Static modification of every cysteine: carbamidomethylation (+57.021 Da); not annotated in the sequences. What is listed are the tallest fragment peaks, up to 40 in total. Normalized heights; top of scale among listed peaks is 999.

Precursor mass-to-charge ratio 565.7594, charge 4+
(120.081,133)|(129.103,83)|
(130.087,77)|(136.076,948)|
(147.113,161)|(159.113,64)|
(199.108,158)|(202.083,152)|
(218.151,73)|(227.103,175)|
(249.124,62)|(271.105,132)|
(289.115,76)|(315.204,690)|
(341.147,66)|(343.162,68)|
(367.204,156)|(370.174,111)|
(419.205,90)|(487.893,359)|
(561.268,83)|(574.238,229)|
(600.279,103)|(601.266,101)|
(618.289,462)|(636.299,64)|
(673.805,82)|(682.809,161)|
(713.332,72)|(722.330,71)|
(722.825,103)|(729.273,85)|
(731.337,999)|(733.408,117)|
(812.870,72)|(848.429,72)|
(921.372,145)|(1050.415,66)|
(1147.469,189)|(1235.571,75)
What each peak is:
147.113	y1
218.151	y2
315.204	y3
733.408	y6
367.204	y6^2
848.429	y7
561.268	y10^2
1235.571	y11
618.289	y11^2
682.809	y12^2
731.337	y13^2
487.893	y13^3
812.870	y14^2
202.083	b2
289.115	b3
636.299	b6
129.103	y1-H2O
130.087	y1-NH3
673.805	y12-H2O^2
722.330	y13-H2O^2
722.825	y13-NH3^2
271.105	b3-H2O
370.174	b4-H2O
199.108	internal PE-CO
227.103	internal PE
249.124	internal FT
341.147	internal PEN
419.205	internal DFR
120.081	immonium F
136.076	immonium Y
Possible peptides:
#1 SNSVFTYPENGTDDFRDPAK	0.99
Theoretical neutral mass: 2259.0080 Da
Mass error: +0.2 ppm
Explained intensity: 84%
Source protein: SH3 and cysteine-rich domain-containing protein (STAC, Q99469)
Position in protein: 253-272
Taxon: Homo sapiens
Measured neutral mass: 2259.008 Da
Order not fixed by the main ion series: S1-N2, V4-T6, G11-D13, F15-D17

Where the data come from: The analysed material came from Homo sapiens. The proteins underwent trypsin digestion. Fragmentation used: HCD.